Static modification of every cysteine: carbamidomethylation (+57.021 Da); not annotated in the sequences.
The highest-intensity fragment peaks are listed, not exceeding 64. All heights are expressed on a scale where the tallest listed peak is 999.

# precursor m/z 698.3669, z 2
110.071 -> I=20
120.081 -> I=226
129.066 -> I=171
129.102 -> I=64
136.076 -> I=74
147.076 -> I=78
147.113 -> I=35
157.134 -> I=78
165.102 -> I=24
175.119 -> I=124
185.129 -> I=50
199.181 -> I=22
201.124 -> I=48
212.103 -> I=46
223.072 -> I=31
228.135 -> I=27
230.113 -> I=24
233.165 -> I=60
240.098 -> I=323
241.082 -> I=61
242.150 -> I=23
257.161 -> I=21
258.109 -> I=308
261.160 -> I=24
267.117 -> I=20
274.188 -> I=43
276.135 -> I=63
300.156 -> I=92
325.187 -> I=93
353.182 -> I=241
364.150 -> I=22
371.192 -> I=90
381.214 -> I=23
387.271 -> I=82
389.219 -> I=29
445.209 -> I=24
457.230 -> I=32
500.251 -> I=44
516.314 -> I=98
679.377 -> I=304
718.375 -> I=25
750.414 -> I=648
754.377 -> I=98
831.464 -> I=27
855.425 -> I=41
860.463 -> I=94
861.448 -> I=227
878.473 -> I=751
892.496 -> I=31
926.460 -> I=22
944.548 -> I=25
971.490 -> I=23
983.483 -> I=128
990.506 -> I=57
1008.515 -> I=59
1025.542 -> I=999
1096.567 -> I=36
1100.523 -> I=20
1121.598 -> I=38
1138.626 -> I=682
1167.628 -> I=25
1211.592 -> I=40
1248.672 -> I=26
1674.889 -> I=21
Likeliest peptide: EQLFQAYEIVR (near certain)
PTMs: none; Formula: C64H98N16O19; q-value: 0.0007; Neutral mass: 1394.719 Da; Order taken from the database: E1-Q2
Fragment annotation: 120.08 is imm F, 136.08 is imm Y, 175.12 is y1, 230.11 is a2, 233.17 is int LF-CO, 240.10 is b2-H2O, 241.08 is b2-NH3, 242.15 is int QL, 257.16 is y2-NH3, 258.11 is b2, 261.16 is int LF, 274.19 is y2, 276.14 is int FQ, 353.18 is b3-H2O, 364.15 is int AYE, 371.19 is b3, 387.27 is y3, 389.22 is int QLF, 500.25 is b4-H2O, 516.31 is y4, 679.38 is y5, 750.41 is y6, 860.46 is y7-H2O, 861.45 is y7-NH3, 878.47 is y7, 1008.52 is y8-NH3, 1025.54 is y8, 1121.60 is y9-NH3, 1138.63 is y9, 1248.67 is y10-H2O

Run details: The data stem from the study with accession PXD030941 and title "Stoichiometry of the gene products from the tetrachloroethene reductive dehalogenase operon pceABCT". The proteins had been digested by trypsin. Data were collected on Orbitrap Exploris 480.